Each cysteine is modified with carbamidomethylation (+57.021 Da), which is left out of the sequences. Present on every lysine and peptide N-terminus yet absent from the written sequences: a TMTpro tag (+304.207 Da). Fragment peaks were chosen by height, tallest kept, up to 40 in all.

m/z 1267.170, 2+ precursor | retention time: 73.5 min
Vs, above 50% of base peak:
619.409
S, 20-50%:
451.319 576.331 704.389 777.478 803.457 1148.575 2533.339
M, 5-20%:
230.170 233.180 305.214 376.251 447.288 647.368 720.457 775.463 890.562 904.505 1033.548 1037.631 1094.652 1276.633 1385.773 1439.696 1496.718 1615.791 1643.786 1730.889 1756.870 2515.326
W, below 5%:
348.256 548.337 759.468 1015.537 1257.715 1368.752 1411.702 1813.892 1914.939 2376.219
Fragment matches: {"y1": 451.32, "y3": 619.41, "y4": 720.46, "y5": 777.48, "y6": 890.56, "y7": 1037.63, "y8": 1094.65, "y9": 1257.72, "y10": 1385.77, "y13": 1730.89, "b1": 376.25, "b2": 447.29, "b3": 576.33, "b4": 647.37, "b5": 704.39, "b6": 803.46, "b7": 904.51, "b8": 1033.55, "b9": 1148.58, "b10": 1276.63, "b11": 1439.70, "b12": 1496.72, "b13": 1643.79, "b14": 1756.87, "b15": 1813.89, "b16": 1914.94, "y5-H2O": 759.47, "y10-NH3": 1368.75, "b8-H2O": 1015.54, "a1": 348.26, "a3": 548.34, "a6": 775.46, "a11": 1411.70, "a13": 1615.79, "parent": 2533.34, "cleaved tag": 305.21}
Putative peptide: AAEAGVTEDQYGFLGTPAK
Conf.: 0.99
PTMs: only the fixed ones
Calculated mass: 2532.3357 Da
Organism: Rattus norvegicus
Measured neutral mass: 2532.325 Da
Order not shown by the fragments: P17-A18

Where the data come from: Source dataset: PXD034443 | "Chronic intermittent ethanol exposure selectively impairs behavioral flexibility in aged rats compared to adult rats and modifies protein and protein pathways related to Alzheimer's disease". Source species: Rattus norvegicus. Conditions of this sample: material: hippocampus; time: aged (70 weeks old at start); tmt mix: ethanol gavage and water gavage rats; fraction: 22. Digestion enzyme: trypsin. The instrument in this experiment was Q Exactive HF.